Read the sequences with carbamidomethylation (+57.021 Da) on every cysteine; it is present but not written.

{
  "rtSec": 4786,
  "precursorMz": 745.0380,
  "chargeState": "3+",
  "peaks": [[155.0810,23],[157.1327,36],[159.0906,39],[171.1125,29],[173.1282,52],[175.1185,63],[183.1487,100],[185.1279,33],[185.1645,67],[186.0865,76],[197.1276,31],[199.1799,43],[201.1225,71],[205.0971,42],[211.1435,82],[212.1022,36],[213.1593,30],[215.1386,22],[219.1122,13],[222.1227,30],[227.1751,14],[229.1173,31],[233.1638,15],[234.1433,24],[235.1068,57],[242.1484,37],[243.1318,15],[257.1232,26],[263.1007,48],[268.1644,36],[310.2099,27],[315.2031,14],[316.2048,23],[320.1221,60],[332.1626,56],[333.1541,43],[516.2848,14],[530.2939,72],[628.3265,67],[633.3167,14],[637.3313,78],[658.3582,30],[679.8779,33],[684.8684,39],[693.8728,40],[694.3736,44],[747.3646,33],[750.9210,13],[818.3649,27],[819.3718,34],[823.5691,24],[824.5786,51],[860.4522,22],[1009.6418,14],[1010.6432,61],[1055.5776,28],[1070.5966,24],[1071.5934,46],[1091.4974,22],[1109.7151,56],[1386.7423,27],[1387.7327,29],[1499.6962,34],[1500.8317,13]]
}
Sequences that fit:
  IQADDFQVLLDDINNADVSK	90%
Modifications: none
Intensity explained: 7%
Bonds covered: 6 of 19
Protein's organism: Phaeodactylum tricornutum
Observed mass: 2232.092 Da
Peak annotations: 242.1484 (b2), 747.3646 (y7), 818.3649 (b7), 234.1433 (y2), 860.4522 (y8), 315.2031 (y3-H2O), 633.3167 (y6)

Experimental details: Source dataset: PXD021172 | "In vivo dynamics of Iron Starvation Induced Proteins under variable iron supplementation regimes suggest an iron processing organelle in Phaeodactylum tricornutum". Sample from Phaeodactylum tricornutum. Sample details: material: cells. Peptides were produced with trypsin as the protease. Data acquired on Q Exactive Plus.